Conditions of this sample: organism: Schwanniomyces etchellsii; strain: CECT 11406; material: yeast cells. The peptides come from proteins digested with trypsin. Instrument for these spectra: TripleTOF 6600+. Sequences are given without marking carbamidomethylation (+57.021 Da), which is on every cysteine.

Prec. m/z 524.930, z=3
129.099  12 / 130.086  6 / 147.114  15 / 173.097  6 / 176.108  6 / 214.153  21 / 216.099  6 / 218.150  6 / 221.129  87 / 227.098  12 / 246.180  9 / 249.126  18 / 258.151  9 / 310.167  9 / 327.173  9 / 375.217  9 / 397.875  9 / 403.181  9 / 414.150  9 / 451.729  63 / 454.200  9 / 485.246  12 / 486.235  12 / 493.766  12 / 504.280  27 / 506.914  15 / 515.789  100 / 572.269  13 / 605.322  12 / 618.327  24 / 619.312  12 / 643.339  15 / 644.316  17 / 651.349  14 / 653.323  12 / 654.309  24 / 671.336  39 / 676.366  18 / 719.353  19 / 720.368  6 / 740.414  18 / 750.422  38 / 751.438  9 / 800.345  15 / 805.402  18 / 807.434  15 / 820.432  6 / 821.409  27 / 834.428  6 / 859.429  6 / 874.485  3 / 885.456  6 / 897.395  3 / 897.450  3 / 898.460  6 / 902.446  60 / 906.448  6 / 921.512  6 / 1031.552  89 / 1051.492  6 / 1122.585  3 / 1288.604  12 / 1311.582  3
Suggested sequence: QDKEAVPEATEEVK (prob. 0.99)
PTMs: none | Elemental formula: C66H109N17O27 | Theoretical neutral mass: 1571.7679 Da | Share of listed intensity explained: 28% | Bonds covered: 7 of 13 | Measured neutral mass: 1571.768 Da | Residues the ladder does not order: Q1-A5, E8-A9, T10-E11
Interpreted peaks:
147.11 → y1
246.18 → y2
375.22 → y3
605.32 → y5
805.40 → y7
902.45 → y8
451.73 → y8(2+)
572.27 → b5
671.34 → b6
130.09 → y1-NH3
653.32 → b6-H2O
654.31 → b6-NH3
1051.49 → b10-H2O
216.10 → a2
643.34 → a6